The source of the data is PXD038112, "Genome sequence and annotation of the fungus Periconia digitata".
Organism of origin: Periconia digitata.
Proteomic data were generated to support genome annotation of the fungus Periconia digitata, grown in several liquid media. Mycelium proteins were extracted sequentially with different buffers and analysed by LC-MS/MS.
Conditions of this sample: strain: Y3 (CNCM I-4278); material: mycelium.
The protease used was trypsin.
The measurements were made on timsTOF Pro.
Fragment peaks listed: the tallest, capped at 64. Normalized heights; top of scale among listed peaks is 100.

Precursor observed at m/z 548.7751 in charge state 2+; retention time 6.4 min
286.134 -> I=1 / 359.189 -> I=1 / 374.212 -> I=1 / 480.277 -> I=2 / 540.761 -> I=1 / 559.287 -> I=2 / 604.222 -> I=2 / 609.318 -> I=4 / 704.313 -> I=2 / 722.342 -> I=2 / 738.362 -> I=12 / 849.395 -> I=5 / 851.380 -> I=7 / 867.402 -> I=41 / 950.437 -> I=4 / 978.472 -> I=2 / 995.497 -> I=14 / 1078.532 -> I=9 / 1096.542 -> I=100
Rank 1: TKEEESFVK, firm
Modified residues: none
Molecular formula: C48H77N11O18
Mass error: -8.3 ppm
Explained intensity: 87%
Bonds covered: 6 of 8
Protein match: ATP synthase subunit K, mitochondrial (PDIGIT_LOCUS10262, A0A9W4UMX0)
Observed mass: 1095.536 Da
Ions assigned: 1096.542 precursor; 867.402 y7; 995.497 y8; 738.362 y6; 849.395 y7-H2O; 609.318 y5; 950.437 b8; 480.277 y4; 978.472 y8-NH3; 359.189 b3